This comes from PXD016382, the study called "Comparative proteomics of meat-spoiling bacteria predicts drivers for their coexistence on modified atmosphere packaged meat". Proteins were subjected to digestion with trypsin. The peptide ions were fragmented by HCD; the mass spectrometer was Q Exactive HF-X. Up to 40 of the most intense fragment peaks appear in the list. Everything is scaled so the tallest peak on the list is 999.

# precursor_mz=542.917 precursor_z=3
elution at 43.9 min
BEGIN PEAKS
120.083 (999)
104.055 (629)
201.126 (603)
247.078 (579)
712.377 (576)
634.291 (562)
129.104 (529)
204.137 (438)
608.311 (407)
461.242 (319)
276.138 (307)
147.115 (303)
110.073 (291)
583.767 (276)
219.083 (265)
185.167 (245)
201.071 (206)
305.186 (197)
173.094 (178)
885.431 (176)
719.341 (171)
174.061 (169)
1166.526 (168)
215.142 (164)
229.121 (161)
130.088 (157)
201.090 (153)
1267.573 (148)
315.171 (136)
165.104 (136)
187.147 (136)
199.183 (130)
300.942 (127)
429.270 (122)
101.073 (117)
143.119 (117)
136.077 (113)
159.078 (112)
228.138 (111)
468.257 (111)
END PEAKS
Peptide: MDITSDS(fo)HPFYTGK (tentative); else MDITS(fo)DSHPFYTGK (tentative)
Same sequence; the site is what is uncertain.
Fragment annotation (first sequence): 104.055: imm M | 110.073: imm H | 120.083: imm F | 129.104: y1-H2O | 130.088: y1-NH3 | 136.077: imm Y | 147.115: y1 | 159.078: int TG | 187.147: int IT-CO | 201.126: int DI-CO | 204.137: y2 | 215.142: int IT | 219.083: a2 | 229.121: int DI | 247.078: b2 | 305.186: y3 | 583.767: y10 2+ | 634.291: y11 2+ | 712.377: y6 | 1166.526: y10 | 1267.573: y11